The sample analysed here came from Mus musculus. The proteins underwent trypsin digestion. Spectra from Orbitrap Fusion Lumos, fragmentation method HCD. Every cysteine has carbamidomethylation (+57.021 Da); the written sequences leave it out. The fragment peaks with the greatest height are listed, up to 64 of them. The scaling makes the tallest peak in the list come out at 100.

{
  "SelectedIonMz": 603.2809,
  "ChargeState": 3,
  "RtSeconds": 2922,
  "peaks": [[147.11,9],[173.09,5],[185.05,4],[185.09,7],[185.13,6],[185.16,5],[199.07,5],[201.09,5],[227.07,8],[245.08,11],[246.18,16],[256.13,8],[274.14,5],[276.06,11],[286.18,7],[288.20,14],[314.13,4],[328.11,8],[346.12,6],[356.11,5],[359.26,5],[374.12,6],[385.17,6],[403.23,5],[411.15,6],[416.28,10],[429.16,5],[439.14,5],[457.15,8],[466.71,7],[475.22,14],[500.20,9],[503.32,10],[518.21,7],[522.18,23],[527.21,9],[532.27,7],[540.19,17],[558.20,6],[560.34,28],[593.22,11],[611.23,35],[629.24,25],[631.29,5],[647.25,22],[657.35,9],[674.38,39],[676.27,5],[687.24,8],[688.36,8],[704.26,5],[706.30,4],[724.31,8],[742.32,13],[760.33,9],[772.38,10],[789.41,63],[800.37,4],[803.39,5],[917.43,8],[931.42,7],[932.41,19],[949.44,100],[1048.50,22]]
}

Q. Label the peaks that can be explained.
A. 147.11 y1, 246.18 y2, 359.26 y3, 416.28 y4, 503.32 y5, 560.34 y6, 674.38 y7, 789.41 y8, 949.44 y9, 475.22 y9(2+), 1048.50 y10, 245.08 b2, 374.12 b3, 647.25 b6, 760.33 b7, 657.35 y7-NH3, 772.38 y8-NH3, 931.42 y9-H2O, 932.41 y9-NH3, 466.71 y9-NH3(2+), 227.07 b2-H2O, 356.11 b3-H2O, 457.15 b4-H2O, 558.20 b5-H2O, 629.24 b6-H2O, 742.32 b7-H2O, 346.12 a3, 173.09 internal TA, 185.13 internal AL, 256.13 internal TTA-H2O, 274.14 internal TTA, 276.06 internal CD, 286.18 internal TAL

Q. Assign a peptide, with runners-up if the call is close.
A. EDETTALVCDNGSGLVK
Estimated probability: 0.99

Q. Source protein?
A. Actin, alpha skeletal muscle (Acta1, P68134), residues 4 to 20.

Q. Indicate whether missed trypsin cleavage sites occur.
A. The peptide contains none.

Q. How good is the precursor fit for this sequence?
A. By calculation the m/z is 603.2841, which means an error of -5.4 ppm.

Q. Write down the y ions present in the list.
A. y1, y2, y3, y4, y5, y6, y7, y8, y9 and y10.